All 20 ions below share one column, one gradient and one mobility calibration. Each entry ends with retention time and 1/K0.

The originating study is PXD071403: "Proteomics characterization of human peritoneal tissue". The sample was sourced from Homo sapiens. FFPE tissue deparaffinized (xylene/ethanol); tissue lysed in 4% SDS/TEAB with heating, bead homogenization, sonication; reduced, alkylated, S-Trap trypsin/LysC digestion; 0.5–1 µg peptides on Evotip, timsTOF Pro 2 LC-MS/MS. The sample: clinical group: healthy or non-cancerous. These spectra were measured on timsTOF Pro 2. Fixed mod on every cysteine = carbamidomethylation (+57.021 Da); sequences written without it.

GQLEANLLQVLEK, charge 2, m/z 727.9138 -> 1/K0 1.020, RT 72.3 min
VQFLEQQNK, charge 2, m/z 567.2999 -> 1/K0 0.903, RT 22.6 min
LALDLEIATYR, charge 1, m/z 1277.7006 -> 1/K0 1.540, RT 64.4 min
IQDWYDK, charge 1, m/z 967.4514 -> 1/K0 1.128, RT 25.7 min
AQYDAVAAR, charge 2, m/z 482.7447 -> 1/K0 0.830, RT 10.8 min
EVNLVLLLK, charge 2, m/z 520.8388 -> 1/K0 0.858, RT 69.5 min
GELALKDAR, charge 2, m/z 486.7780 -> 1/K0 0.845, RT 10.5 min
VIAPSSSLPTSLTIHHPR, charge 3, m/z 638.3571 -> 1/K0 0.904, RT 33.6 min
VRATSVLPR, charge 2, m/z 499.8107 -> 1/K0 0.880, RT 15.9 min
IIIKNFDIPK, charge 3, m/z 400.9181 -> 1/K0 0.735, RT 41.9 min
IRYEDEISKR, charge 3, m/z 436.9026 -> 1/K0 0.746, RT 12.6 min
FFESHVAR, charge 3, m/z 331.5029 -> 1/K0 0.695, RT 12.6 min
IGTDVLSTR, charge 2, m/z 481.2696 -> 1/K0 0.836, RT 25.9 min
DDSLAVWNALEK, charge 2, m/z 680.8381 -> 1/K0 0.942, RT 67.2 min
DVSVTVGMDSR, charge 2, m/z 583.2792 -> 1/K0 0.912, RT 29.0 min
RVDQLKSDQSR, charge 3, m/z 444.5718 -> 1/K0 0.753, RT 4.1 min
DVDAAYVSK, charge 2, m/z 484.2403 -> 1/K0 0.819, RT 14.9 min
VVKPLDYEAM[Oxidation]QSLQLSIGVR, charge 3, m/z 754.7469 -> 1/K0 0.925, RT 58.5 min
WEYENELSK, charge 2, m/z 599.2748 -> 1/K0 0.911, RT 34.9 min
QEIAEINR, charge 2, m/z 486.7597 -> 1/K0 0.825, RT 14.8 min